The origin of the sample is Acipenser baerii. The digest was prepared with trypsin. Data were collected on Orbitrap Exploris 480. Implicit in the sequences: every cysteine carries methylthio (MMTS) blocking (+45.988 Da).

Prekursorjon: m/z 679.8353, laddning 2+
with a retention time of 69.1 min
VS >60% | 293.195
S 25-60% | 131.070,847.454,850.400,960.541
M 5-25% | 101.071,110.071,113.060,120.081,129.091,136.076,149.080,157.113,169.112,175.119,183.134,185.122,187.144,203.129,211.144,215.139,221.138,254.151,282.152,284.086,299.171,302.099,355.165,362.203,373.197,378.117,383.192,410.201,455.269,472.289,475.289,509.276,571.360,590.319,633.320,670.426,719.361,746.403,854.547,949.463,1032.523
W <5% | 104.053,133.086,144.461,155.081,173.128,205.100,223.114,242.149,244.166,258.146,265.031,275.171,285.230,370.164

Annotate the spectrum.
101.071 (imm. Q); 104.053 (imm. M); 155.081 (a2); 254.151 (a3); 258.146 (y2-17); 275.171 (y2); 299.171 (internal AVQ); 362.203 (y3); 410.201 (b4); 475.289 (y4); 509.276 (b5); 590.319 (y5); 719.361 (y6); 850.400 (y7); 949.463 (y8)

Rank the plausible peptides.
[-17.0265]-QAVQVMEDLSQK
Chance of being right: 0.99
Other contenders: none close

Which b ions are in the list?
b4 and b5.

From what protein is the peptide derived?
Endophilin-A2 (EOD39_20032, A0A444UWJ0, Acipenser ruthenus), residues 136 to 147.

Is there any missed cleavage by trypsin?
Zero missed sites.

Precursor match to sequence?
The calculated m/z is 679.8347, so the error is +0.9 ppm.